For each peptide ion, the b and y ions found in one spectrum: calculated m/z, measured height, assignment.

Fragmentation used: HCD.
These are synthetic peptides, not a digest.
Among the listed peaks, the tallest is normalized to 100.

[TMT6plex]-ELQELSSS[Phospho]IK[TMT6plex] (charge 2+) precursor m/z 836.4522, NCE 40
359.21; 100.0 (b1)
376.28; 94.0 (y1)
472.30; 50.0 (b2)
489.36; 28.0 (y2)
600.36; 50.0 (b3)
729.40; 70.0 (b4)
842.48; 29.0 (b5)
929.51; 24.0 (b6)

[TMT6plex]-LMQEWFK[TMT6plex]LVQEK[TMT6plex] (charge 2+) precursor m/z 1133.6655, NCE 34
343.25; 54.0 (b1)
376.28; 100.0 (y1)
474.29; 44.0 (b2)
505.32; 54.0 (y2)
601.90; 10.0 (y6²⁺)
602.35; 31.0 (b3)
633.38; 84.0 (y3)
675.43; 16.0 (y7²⁺)
711.40; 13.0 (b7²⁺)
731.40; 72.0 (b4)
732.45; 51.0 (y4)
767.95; 22.0 (b8²⁺)
768.47; 55.0 (y8²⁺)
817.48; 20.0 (b9²⁺)
832.99; 13.0 (y9²⁺)
845.53; 43.0 (y5)
881.51; 32.0 (b10²⁺)
897.02; 12.0 (y10²⁺)
917.48; 42.0 (b5)
946.03; 35.0 (b11²⁺)
962.54; 46.0 (y11²⁺)
1064.54; 27.0 (b6)
1202.79; 27.0 (y6)
1349.86; 20.0 (y7)
1421.80; 25.0 (b7)
1534.89; 17.0 (b8)
1535.94; 17.0 (y8)
1633.95; 21.0 (b9)
1664.98; 10.0 (y9)

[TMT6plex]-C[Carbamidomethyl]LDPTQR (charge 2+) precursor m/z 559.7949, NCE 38
175.12; 14.0 (y1)
303.18; 1.0 (y2)
390.20; 9.0 (b1)
501.28; 100.0 (y4)
503.28; 6.0 (b2)
618.31; 84.0 (b3)
715.36; 1.0 (b4)
729.39; 2.0 (y6)
816.41; 3.0 (b5)
944.47; 2.0 (b6)

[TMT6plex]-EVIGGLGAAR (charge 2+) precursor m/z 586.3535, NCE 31
175.12; 72.0 (y1)
246.16; 3.0 (y2)
317.19; 4.0 (y3)
359.21; 61.0 (b1)
374.21; 6.0 (y4)
458.28; 49.0 (b2)
487.30; 4.0 (y5)
544.32; 10.0 (y6)
571.37; 43.0 (b3)
601.34; 100.0 (y7)
628.39; 16.0 (b4)
685.41; 53.0 (b5)
714.43; 63.0 (y8)
798.49; 28.0 (b6)
813.49; 70.0 (y9)
855.51; 48.0 (b7)
926.55; 51.0 (b8)
997.59; 34.0 (b9)

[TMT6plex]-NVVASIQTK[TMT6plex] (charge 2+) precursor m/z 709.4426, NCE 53
344.21; 100.0 (b1)
376.28; 8.0 (y1)
443.28; 37.0 (b2)
477.32; 5.0 (y2)
542.35; 16.0 (b3)
605.38; 2.0 (y3)
613.39; 8.0 (b4)
700.42; 3.0 (b5)

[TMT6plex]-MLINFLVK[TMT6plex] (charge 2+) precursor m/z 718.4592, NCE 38
361.21; 100.0 (b1)
376.28; 85.0 (y1)
474.29; 80.0 (b2)
475.34; 36.0 (y2)
587.38; 32.0 (b3)
588.43; 21.0 (y3)
701.42; 32.0 (b4)
735.50; 15.0 (y4)
848.49; 24.0 (b5)
849.54; 27.0 (y5)
961.57; 18.0 (b6)
962.62; 17.0 (y6)
1060.64; 10.0 (b7)
1075.71; 11.0 (y7)

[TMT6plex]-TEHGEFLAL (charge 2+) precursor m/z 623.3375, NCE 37
132.10; 2.0 (y1)
203.14; 3.0 (y2)
327.67; 18.0 (b4²⁺)
392.20; 100.0 (b5²⁺)
460.26; 7.0 (b2)
465.73; 56.0 (b6²⁺)
522.27; 4.0 (b7²⁺)
597.32; 7.0 (b3)
654.34; 2.0 (b4)
783.38; 9.0 (b5)
930.45; 4.0 (b6)

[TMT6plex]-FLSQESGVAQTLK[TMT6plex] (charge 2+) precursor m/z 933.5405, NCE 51
376.28; 20.0 (y1)
377.24; 100.0 (b1)
489.36; 6.0 (y2)
490.32; 31.0 (b2)
577.35; 18.0 (b3)
590.41; 3.0 (y3)
705.41; 9.0 (b4)
834.46; 8.0 (b5)
921.49; 5.0 (b6)
978.51; 5.0 (b7)

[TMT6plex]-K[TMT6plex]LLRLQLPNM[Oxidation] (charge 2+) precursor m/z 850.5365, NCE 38
166.05; 100.0 (y1)
280.10; 15.5 (y2)
377.15; 38.0 (y3)
541.89; 23.9 (b5²⁺)
587.43; 64.8 (b1)
605.92; 97.2 (b6²⁺)
662.47; 59.1 (b7²⁺)
700.51; 22.5 (b2)
710.99; 38.0 (b8²⁺)
768.01; 52.1 (b9²⁺)
1082.78; 11.3 (b5)
1210.84; 16.9 (b6)
1323.92; 15.5 (b7)

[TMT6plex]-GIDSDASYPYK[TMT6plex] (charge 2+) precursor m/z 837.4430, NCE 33
287.19; 15.0 (b1)
376.28; 44.0 (y1)
400.28; 17.0 (b2)
479.27; 3.0 (y6²⁺)
515.30; 70.0 (b3)
539.34; 5.0 (y2)
602.33; 6.0 (b4)
636.39; 100.0 (y3)
717.36; 51.0 (b5)
788.40; 15.0 (b6)
799.46; 17.0 (y4)
875.43; 26.0 (b7)
886.49; 10.0 (y5)
957.52; 24.0 (y6)
1038.49; 27.0 (b8)
1072.55; 3.0 (y7)
1135.55; 1.0 (b9)
1159.58; 17.0 (y8)
1274.61; 5.0 (y9)
1298.61; 5.0 (b10)
1387.69; 1.0 (y10)

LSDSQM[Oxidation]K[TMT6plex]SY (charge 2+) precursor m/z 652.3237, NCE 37
182.08; 19.3 (y1)
201.12; 23.9 (b2)
269.11; 9.1 (y2)
316.15; 14.8 (b3)
403.18; 12.5 (b4)
626.37; 100.0 (y3)
773.41; 60.2 (y4)
901.47; 14.8 (y5)
988.50; 18.2 (y6)
1103.52; 13.6 (y7)

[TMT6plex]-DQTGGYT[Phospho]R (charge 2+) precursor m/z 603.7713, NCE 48
175.12; 70.0 (y1)
345.20; 100.0 (b1)
473.26; 43.0 (b2)
574.30; 21.0 (b3)
631.32; 46.0 (b4)
688.35; 65.0 (b5)

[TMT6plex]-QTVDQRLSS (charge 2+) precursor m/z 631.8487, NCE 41
106.05; 2.0 (y1)
193.08; 6.0 (y2)
358.23; 27.0 (b1)
459.28; 31.0 (b2)
462.27; 4.0 (y4)
479.27; 9.0 (b6²⁺)
558.34; 21.0 (b3)
579.33; 2.0 (b8²⁺)
590.33; 100.0 (y5)
673.37; 85.0 (b4)
705.35; 4.0 (y6)
801.43; 12.0 (b5)
804.42; 4.0 (y7)
905.47; 11.0 (y8)